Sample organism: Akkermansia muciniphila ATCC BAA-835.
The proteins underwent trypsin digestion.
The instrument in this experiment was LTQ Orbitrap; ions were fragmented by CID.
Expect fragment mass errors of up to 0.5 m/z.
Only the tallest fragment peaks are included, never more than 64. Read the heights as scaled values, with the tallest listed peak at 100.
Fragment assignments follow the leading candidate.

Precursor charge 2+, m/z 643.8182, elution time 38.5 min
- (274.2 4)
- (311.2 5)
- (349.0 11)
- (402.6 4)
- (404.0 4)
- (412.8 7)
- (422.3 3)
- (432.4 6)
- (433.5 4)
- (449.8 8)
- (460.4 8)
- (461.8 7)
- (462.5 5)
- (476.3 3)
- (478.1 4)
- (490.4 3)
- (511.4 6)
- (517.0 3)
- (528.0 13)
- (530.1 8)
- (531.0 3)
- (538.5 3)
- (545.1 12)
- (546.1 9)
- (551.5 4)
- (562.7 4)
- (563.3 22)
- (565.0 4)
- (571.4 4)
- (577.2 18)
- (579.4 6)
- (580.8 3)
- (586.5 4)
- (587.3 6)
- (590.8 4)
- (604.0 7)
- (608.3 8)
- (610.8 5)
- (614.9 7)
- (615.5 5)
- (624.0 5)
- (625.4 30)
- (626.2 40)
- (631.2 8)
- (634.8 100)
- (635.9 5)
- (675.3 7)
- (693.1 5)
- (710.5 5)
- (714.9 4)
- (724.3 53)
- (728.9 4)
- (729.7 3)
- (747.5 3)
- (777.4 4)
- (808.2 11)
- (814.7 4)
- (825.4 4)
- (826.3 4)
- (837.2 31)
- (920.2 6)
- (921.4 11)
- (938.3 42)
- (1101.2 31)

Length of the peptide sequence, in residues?
The peptide is 11 residues long.

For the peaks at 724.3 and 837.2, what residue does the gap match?
With a residue mass of 113.1, leucine or isoleucine (L/I) matches the gap of 112.9.

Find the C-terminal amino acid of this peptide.
That is lysine (K).

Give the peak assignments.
{"y5": 577.2, "y6": 724.3, "y7": 837.2, "y8": 938.3, "y9": 1101.2, "y10++": 608.3, "b4": 449.8, "b5": 563.3, "b7": 825.4, "b5-H2O": 545.1, "b6-NH3": 693.1, "b7-NH3": 808.2, "b3 or y3": 349.0, "b8-NH3 or y8-NH3": 921.4, "precursor-H2O++": 634.8}

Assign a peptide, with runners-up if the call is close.
1. ANYTLFDLSDK | 99%

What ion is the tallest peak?
Identity of m/z 634.8: precursor-H2O++ - the whole peptide after loss of water.